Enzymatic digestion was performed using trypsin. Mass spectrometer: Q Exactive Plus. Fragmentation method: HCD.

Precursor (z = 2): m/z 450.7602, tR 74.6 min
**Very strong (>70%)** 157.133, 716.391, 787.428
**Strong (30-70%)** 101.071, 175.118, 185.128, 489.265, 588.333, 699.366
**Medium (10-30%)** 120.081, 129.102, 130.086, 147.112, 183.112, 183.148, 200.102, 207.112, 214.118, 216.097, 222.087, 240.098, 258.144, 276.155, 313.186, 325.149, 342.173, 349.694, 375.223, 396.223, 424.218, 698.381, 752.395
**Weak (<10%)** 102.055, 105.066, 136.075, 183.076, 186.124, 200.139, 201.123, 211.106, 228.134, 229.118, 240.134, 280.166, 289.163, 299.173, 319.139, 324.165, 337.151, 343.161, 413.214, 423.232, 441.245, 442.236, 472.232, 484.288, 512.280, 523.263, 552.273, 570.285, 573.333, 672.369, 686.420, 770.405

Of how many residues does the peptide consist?
Residues: 8.

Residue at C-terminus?
Residue: lysine (K).

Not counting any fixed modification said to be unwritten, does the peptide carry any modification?
No reportable modification.

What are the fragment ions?
101.071	Q immonium
102.055	E immonium
129.102	y(1)-H2O
130.086	y(1)-NH3
147.112	y(1)
157.133	a(2)
185.128	b(2)
186.124	int VN-CO
200.102	int AQ
200.139	int QV-CO
201.123	int VE-CO
211.106	int VE-H2O
214.118	int VN
228.134	int QV
229.118	int VE
258.144	y(2)-H2O
276.155	y(2)
299.173	int AQV
313.186	b(3)
325.149	int NVE-H2O
343.161	int NVE
349.694	y(6)-H2O++
375.223	y(3)
413.214	int AQVN
441.245	int QVNV
489.265	y(4)
588.333	y(5)
698.381	y(6)-H2O
699.366	y(6)-NH3
716.391	y(6)
770.405	y(7)-NH3
787.428	y(7)

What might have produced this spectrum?
1. LAQVNVEK, probability 99%

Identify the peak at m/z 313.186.
The ion b(3) accounts for m/z 313.186: the first 3 residues (LAQ), charge 1+.

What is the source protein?
YcgL domain-containing protein VC_1957 (VC_1957, Q9KQP1), residues 51 to 58.